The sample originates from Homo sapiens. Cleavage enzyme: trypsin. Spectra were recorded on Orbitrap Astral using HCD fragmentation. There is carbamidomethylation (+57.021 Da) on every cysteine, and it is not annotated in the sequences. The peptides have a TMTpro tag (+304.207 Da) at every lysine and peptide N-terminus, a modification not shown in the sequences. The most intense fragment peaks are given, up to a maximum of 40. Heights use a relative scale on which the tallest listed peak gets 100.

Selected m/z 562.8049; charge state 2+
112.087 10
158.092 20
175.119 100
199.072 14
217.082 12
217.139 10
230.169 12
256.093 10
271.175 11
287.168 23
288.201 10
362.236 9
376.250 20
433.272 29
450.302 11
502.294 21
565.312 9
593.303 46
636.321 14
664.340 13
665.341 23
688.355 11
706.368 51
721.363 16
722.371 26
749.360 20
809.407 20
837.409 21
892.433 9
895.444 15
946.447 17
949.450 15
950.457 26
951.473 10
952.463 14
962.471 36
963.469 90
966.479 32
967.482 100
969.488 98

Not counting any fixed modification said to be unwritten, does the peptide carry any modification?
Nope.

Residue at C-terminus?
It is arginine (R).

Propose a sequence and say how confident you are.
AGEGSMLR [98%]

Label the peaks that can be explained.
112.087 (immonium R-NH3), 158.092 (y1-NH3), 175.119 (y1), 271.175 (y2-NH3), 288.201 (y2), 376.250 (b1), 433.272 (b2), 688.355 (b5-H2O), 706.368 (b5), 749.360 (y7), 837.409 (b6)

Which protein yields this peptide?
Inositol 1,4,5-trisphosphate-gated calcium channel ITPR2 (ITPR2, Q14571), residues 530 to 537.

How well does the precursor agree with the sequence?
Taking 562.8063 as the calculated m/z, the error equals -2.5 ppm.

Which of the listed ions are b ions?
b1, b2, b5 and b6.

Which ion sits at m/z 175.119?
Peak m/z 175.119 -> y1: the last residue (R), charge 1+.